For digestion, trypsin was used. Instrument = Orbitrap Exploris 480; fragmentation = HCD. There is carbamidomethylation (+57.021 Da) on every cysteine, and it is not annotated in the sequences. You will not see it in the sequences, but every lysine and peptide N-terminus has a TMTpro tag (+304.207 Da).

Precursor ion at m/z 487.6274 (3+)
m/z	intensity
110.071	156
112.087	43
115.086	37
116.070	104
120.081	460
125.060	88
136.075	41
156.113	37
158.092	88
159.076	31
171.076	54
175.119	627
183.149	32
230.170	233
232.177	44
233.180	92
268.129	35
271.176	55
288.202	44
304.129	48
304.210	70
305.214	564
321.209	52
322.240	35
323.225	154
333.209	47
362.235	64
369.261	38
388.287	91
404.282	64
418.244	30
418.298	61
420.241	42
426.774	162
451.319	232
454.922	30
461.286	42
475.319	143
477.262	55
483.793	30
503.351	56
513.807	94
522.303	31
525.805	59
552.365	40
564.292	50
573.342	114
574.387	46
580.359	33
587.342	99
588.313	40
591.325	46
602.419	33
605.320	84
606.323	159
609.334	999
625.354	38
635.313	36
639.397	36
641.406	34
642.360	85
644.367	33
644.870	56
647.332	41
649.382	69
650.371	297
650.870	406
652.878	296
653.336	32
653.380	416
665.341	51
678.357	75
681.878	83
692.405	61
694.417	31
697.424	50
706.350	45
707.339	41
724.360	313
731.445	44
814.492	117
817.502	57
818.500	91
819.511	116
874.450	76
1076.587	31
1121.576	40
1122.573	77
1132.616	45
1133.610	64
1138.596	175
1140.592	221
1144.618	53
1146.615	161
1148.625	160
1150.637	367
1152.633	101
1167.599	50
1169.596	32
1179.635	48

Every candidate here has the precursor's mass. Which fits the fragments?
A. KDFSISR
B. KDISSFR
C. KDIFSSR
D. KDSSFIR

Chosen: D (KDSSFIR). Count the b and y ions that match: 5 for A, 5 for B, 5 for C and 9 for D.

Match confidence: almost certain
Fragment ions:
y1: 175.119
y2: 288.202
y4: 522.303
y5: 609.334
y6: 724.360
b1^2: 369.261
b2^2: 426.774
b4^2: 513.807
b5^2: 587.342
y1-NH3: 158.092
y2-NH3: 271.176
y3-NH3: 418.244
y5-H2O: 591.325
y6-H2O: 706.350
y6-NH3: 707.339
b3-H2O^2: 461.286
R-NH3 immonium: 112.087
F immonium: 120.081
tag ion: 305.214